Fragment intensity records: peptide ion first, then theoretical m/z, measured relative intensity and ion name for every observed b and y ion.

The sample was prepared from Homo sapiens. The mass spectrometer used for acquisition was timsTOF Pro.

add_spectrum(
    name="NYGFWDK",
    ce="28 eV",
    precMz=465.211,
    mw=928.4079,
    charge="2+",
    mz=[262.140,335.135,448.219,595.287,652.309,815.372],
    intensity=[44.9,100.0,55.6,36.6,74.7,30.7],
    ion=["y2","b3","y3","y4","y5","y6"]
)

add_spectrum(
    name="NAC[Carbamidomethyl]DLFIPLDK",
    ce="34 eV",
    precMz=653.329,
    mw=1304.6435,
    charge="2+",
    mz=[461.145,472.277,574.229,585.361,721.297,732.429,845.513,960.540],
    intensity=[54.9,74.3,97.4,100.0,61.1,55.8,74.3,66.4],
    ion=["b4","y4","b5","y5","b6","y6","y7","y8"]
)

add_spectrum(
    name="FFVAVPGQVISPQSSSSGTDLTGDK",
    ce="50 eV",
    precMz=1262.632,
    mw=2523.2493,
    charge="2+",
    mz=[295.144,394.213,420.209,465.250,564.318,749.368,846.451,945.519,1058.603],
    intensity=[66.3,55.1,93.9,100.0,53.1,43.9,44.9,66.3,74.5],
    ion=["b2","b3","y4","b4","b5","y7","b8","b9","b10"]
)

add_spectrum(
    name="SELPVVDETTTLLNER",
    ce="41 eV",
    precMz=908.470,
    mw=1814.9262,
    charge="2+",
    mz=[330.166,418.204,427.219,526.287,531.289,625.356,644.373,745.420,846.468,869.425,947.516,1076.558,1172.568,1191.585,1290.654,1389.722,1486.775],
    intensity=[51.8,62.4,63.1,73.8,100.0,27.0,56.7,47.5,17.0,51.1,56.0,58.2,49.6,38.3,83.0,32.6,45.4],
    ion=["b3","y3","b4","b5","y4","b6","y5","y6","y7","b8","y8","y9","b11","y10","y11","y12","y13"]
)

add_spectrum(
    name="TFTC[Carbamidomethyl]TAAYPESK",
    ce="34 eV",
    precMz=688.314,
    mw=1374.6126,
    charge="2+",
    mz=[234.145,249.123,350.171,363.187,460.240,510.202,611.249,623.304,682.286,694.341,753.324,765.378,866.425,916.387,1013.440,1026.456,1127.504,1274.572],
    intensity=[36.9,19.3,27.1,21.2,70.9,7.2,9.8,94.2,15.8,97.1,28.6,78.7,100.0,13.6,4.2,44.4,72.3,9.0],
    ion=["y2","b2","b3","y3","y4","b4","b5","y5","b6","y6","b7","y7","y8","b8","b9","y9","y10","y11"]
)